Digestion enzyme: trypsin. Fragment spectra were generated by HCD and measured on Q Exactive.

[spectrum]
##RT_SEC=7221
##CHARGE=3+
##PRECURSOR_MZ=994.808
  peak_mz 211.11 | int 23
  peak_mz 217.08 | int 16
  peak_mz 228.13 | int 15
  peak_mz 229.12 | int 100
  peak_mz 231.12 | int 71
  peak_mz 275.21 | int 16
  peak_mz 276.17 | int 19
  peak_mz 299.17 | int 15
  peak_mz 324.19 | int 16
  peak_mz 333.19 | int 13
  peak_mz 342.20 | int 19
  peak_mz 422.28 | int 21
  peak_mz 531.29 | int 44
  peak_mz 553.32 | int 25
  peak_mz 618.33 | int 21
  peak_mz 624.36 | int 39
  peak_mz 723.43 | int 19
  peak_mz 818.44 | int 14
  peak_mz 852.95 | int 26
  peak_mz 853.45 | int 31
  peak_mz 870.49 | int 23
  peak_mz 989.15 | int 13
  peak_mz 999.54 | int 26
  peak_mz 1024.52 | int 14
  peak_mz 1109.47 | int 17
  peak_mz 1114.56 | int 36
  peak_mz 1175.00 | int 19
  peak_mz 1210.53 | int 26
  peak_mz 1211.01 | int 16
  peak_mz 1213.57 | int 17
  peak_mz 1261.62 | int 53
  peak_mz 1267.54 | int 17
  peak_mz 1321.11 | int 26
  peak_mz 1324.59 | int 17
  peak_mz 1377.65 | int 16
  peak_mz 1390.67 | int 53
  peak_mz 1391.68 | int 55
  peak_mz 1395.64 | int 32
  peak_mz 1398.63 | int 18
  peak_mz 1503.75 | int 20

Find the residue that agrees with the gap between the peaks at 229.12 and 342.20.
The match is leucine or isoleucine (L/I): gap 113.08, residue mass 113.08.

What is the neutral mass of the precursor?
Result 2981.402 Da; calc: (m/z − 1.00728) × 3.

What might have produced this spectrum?
* EVISEYDKDQNGTIEFDEFVAMFKK	99%

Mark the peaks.
275.21 y(2) | 422.28 y(3) | 553.32 y(4) | 624.36 y(5) | 723.43 y(6) | 870.49 y(7) | 999.54 y(8) | 1114.56 y(9) | 1261.62 y(10) | 1390.67 y(11) | 1503.75 y(12) | 1321.11 y(22)²⁺ | 1377.65 y(23)²⁺ | 229.12 b(2) | 342.20 b(3) | 211.11 b(2)-H2O | 324.19 b(3)-H2O | 989.15 prec-NH3³⁺ | 217.08 int(SE) | 276.17 int(FK) | 1391.68 y(11) isotope

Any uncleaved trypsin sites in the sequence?
Total missed: 2 (after K8 and K24).

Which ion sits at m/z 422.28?
Ion y(3) is the peak at m/z 422.28: the last 3 residues (FKK), charge 1+.

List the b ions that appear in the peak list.
b2 and b3.

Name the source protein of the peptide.
Uncharacterized protein (NEMVEDRAFT_v1g167354, A7S7E1), residues 57 to 81.